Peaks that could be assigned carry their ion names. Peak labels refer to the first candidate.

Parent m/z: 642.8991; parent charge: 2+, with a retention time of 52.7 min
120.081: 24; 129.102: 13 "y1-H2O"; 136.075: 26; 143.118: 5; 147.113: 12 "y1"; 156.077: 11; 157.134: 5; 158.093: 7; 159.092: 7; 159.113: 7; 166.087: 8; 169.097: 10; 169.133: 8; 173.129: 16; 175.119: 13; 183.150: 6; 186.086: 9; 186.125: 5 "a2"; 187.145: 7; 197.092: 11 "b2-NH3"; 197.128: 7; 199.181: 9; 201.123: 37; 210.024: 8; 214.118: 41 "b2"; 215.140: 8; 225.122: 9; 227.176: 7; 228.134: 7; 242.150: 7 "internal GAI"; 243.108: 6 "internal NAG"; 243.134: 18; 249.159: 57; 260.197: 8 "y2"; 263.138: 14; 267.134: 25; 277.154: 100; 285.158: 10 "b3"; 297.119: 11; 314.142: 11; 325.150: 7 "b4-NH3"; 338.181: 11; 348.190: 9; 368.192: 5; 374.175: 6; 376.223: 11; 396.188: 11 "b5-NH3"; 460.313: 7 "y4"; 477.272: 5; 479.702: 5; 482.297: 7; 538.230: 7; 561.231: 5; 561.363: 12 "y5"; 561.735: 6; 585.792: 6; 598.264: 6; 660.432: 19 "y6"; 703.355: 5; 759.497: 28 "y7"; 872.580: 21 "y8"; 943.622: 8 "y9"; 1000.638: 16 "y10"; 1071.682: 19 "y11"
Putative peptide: VNAGAIVVTSLIK
Probability: 0.99
Mods: none; Error: +1.8 ppm; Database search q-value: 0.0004; Residues whose order the peaks leave open: V1-N2, S10-L11

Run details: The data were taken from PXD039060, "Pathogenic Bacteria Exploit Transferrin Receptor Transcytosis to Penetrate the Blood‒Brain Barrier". The biological material was derived from Homo sapiens. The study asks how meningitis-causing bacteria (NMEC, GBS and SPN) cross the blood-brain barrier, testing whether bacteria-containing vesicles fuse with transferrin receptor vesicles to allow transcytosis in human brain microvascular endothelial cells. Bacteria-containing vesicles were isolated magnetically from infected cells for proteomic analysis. Conditions of this sample: strain: HBMEC (human brain microvascular endothelial cells). Protease: trypsin. The peptide ions were fragmented by HCD; the mass spectrometer was Q Exactive HF.